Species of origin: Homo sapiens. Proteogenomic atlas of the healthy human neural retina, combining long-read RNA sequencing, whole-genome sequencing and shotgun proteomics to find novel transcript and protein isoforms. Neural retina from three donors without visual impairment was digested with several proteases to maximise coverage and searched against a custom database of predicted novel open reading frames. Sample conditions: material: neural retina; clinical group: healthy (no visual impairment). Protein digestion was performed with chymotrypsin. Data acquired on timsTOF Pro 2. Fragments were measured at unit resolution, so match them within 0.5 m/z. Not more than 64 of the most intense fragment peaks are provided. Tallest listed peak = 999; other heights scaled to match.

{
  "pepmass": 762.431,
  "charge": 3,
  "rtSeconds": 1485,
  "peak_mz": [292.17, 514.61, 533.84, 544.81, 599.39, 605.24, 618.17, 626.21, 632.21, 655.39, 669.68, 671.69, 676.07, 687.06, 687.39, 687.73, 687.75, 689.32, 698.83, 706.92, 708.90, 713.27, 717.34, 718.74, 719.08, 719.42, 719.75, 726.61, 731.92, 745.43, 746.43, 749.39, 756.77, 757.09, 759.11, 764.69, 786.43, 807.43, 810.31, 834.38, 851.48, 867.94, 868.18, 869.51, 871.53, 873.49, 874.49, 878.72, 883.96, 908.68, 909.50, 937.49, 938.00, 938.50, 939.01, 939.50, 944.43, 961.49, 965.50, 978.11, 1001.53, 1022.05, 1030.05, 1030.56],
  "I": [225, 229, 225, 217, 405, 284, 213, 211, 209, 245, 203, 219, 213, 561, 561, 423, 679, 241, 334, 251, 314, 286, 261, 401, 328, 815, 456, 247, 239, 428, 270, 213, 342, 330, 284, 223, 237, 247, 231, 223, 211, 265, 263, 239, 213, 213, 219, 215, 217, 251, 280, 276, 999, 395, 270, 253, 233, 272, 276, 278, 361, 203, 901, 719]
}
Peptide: IIGKGGETIKSISQQSGARIEL
Match confidence: very high, 99%
Other possibilities: none close
Monoisotopic mass: 2284.2751 Da | Backbone bonds with an ion: 9 of 21 | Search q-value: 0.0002 | Protein match: Far upstream element-binding protein 1 (FUBP1, Q96AE4) | Species: Homo sapiens | Observed mass: 2284.271 Da
Peak annotations: 599.39 [b12(2+)] | 655.39 [b7] | 687.06 [y20(3+)] | 706.92 [b14(2+)] | 708.90 [y13(2+)] | 745.43 [y7] | 746.43 [y7 M+1] | 756.77 [p-H2O(3+)] | 851.48 [b9-H2O] | 869.51 [b9] | 873.49 [y8] | 878.72 [b18(2+)] | 938.00 [y18(2+)] | 1001.53 [y9] | 1030.05 [y20(2+)]